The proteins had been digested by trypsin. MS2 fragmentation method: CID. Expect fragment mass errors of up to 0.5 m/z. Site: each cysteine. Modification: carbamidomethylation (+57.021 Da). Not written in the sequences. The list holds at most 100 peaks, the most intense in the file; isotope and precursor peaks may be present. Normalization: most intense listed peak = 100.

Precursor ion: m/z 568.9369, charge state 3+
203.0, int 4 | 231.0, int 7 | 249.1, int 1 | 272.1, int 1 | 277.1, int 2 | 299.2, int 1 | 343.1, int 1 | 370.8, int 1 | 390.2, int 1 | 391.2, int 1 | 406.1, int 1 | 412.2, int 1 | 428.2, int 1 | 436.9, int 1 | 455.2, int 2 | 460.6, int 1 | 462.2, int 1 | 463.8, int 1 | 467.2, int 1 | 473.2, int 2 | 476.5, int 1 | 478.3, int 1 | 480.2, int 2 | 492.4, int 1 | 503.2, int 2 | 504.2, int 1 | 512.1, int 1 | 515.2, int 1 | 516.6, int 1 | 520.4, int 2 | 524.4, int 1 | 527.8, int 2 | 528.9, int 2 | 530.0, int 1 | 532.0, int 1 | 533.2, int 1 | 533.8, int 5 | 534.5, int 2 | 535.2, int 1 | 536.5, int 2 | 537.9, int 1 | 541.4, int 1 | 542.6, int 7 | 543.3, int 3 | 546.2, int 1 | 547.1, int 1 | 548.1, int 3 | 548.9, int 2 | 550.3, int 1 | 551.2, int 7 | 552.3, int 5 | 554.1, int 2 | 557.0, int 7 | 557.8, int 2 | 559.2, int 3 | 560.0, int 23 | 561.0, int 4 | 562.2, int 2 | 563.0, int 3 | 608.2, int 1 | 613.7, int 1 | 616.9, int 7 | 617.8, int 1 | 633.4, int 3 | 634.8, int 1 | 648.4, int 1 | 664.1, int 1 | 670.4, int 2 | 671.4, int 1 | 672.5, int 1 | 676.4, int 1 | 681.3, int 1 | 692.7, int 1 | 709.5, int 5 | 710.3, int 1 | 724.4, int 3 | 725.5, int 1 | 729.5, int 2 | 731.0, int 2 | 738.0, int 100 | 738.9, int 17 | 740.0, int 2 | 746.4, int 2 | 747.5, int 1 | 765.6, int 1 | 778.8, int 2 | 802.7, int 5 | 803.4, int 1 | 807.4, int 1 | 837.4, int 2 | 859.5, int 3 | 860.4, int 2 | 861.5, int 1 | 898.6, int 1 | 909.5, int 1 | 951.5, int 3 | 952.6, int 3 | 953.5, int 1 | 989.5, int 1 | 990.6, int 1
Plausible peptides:
* TEGGQEYAEFLHAPR (confidence 99%)
Mods: none
Molecular formula: C75H109N21O25
Mass error: -0.9 ppm
Explained intensity: 40%
Backbone bonds with an ion: 5 of 14
Precursor neutral mass: 1703.789 Da
Order not shown by the fragments: G4-Q5, E6-L11, H12-R15
Explained peaks: 203.0 [a(2)] | 231.0 [b(2)] | 455.2 [b(5)-H2O] | 480.2 [y(4)] | 616.9 [y(10)++] | 709.5 [y(12)++] | 738.0 [y(13)++] | 802.7 [y(14)++]